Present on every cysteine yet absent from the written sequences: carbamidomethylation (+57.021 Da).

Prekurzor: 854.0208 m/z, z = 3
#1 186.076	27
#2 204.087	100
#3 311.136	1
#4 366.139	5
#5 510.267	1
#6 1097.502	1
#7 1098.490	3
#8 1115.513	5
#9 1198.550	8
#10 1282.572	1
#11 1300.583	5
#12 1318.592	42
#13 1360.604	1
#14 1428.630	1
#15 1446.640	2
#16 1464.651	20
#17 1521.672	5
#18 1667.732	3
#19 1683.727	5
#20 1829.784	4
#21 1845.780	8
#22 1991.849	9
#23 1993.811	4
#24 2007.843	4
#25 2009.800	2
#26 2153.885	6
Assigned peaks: none
Possible identities: no confident match

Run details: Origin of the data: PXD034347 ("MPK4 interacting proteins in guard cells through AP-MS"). The sample comes from Arabidopsis thaliana. Recorded for this sample: treatment: bait: anti-FLAG immunoprecipitation; extract: anti-FLAG immunoprecipitate. Proteins were proteolysed with trypsin. MS instrument: Q Exactive | fragmentation: HCD.